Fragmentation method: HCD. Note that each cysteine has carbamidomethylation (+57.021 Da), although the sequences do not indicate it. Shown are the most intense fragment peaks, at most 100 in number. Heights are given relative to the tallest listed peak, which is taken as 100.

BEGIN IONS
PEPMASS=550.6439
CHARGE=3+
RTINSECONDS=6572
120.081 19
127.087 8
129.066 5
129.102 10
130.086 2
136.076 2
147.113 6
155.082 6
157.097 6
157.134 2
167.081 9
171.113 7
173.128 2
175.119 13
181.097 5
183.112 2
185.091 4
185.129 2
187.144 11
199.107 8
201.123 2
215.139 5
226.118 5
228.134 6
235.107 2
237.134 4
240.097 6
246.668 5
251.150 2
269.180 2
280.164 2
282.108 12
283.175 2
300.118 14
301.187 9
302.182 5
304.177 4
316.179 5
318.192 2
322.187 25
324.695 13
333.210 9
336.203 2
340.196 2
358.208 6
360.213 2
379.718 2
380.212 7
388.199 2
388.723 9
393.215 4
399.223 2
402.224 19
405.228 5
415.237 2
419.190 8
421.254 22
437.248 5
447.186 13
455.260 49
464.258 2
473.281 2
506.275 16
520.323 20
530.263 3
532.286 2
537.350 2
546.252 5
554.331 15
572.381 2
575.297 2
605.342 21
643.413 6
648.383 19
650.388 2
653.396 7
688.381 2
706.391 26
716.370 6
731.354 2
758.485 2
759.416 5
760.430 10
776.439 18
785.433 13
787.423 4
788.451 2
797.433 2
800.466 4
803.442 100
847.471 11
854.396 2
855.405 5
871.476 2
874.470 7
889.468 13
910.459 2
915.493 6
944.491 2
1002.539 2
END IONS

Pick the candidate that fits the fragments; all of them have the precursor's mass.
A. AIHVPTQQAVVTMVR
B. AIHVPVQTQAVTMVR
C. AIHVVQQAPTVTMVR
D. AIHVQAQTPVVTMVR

AIHVVQQAPTVTMVR, option C. Matches among the b and y ions: 7 for A, 7 for B, 17 for C and 7 for D.

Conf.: 0.99
Explained peaks:
175.119,y1+
405.228,y3+
506.275,y4+
605.342,y5+
706.391,y6+
803.442,y7+
402.224,y7++
1002.539,y9+
185.129,b2+
322.187,b3+
421.254,b4+
520.323,b5+
648.383,b6+
324.695,b6++
776.439,b7+
388.723,b7++
847.471,b8+
388.199,y3-NH3+
688.381,y6-H2O+
785.433,y7-H2O+
393.215,y7-H2O++
304.177,b3-H2O+
316.179,b6-NH3++
759.416,b7-NH3+
379.718,b7-H2O++
380.212,b7-NH3++
415.237,b8-H2O++
464.258,b9-NH3++
157.134,a2+
171.113,int(PT-CO)
173.128,int(TV-CO)
181.097,int(PT-H2O)
183.112,int(TV-H2O)
199.107,int(PT)
201.123,int(TV)
228.134,int(VQ)
237.134,int(HV)
251.150,int(IH)
336.203,int(HVV)
399.223,int(PTVT)
455.260,int(VVQQ)
530.263,int(PTVTM)